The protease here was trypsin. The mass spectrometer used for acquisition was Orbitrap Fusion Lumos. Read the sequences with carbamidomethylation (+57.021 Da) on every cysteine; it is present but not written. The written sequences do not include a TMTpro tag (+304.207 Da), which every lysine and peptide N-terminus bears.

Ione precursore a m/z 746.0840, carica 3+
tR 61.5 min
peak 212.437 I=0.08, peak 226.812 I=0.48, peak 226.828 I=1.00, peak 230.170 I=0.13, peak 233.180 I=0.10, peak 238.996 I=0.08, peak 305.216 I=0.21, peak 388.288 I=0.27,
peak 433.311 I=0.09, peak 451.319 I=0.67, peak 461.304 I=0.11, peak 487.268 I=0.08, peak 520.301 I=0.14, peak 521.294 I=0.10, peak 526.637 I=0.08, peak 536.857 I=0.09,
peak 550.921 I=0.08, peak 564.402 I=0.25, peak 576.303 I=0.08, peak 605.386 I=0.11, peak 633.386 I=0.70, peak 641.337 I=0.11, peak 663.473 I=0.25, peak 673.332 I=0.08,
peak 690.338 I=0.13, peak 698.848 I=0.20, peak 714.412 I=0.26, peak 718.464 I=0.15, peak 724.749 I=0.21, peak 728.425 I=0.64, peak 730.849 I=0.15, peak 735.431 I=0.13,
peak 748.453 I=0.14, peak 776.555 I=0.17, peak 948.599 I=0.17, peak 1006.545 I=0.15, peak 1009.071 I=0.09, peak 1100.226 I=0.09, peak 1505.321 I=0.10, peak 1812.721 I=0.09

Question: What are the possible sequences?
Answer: M[Oxidation]VTFHTNHGDIVIK [99%]

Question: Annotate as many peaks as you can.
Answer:
305.216  tag ion
433.311  y1-H2O+
451.319  y1+
564.402  y2+
576.303  b7++
663.473  y3+
673.332  b9++
724.749  p-CH4SO+++
730.849  b10++
735.431  b4-CH4SO+
776.555  y4+
948.599  y6+

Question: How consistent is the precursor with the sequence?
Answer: We calculate m/z 746.0850, so the error is -1.3 ppm.